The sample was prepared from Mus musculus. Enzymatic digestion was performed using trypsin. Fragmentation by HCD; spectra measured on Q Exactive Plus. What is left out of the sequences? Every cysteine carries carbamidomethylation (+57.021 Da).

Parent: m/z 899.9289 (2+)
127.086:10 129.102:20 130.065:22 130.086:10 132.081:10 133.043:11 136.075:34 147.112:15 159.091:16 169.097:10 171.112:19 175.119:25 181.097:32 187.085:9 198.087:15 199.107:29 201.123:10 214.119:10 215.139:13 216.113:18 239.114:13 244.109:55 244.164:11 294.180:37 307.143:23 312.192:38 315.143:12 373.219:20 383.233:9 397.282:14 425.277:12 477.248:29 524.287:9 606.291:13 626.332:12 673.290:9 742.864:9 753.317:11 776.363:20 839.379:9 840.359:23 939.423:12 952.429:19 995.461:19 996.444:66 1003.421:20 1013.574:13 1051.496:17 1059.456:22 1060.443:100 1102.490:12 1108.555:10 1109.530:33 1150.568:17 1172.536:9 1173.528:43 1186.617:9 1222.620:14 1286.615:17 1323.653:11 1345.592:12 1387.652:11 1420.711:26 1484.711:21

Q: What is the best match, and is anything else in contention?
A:
1. GWAPTLIGYSM[+15.9949]Q[+0.9840]GLCK [99%]

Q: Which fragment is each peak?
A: [(1060.443, "y9"), (996.444, "y9-CH4SO"), (244.109, "b2"), (1173.528, "y10"), (312.192, "internal PTL"), (294.180, "internal PTL-H2O"), (136.075, "Y immonium"), (1109.530, "y10-CH4SO"), (477.248, "y4"), (1420.711, "y13-CH4SO"), (307.143, "y2"), (840.359, "y7"), (1484.711, "y13"), (776.363, "y7-CH4SO"), (129.102, "y1-H2O"), (1003.421, "y8"), (216.113, "a2"), (1286.615, "y11"), (159.091, "W immonium"), (147.112, "y1"), (1222.620, "y11-CH4SO"), (606.291, "y5"), (425.277, "internal PTLI"), (626.332, "b6"), (315.143, "b3"), (939.423, "y8-CH4SO"), (1323.653, "y12-CH4SO"), (1387.652, "y12"), (133.043, "C(cam) immonium"), (130.086, "y1-NH3"), (742.864, "y13^2+")]

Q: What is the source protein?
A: Solute carrier family 25 member 3 (Slc25a3, Q8VEM8), residues 117 to 132.

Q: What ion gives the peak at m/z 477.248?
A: Ion y4 is the peak at m/z 477.248: the last 4 residues (GLCK), charge 1+.

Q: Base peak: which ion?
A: Ion: y9. m/z: 1060.443. Corresponds to the last 9 residues (GYSMQGLCK), charge 1+.

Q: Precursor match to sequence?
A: The m/z should be 899.9288 in theory, so the error is +0.1 ppm.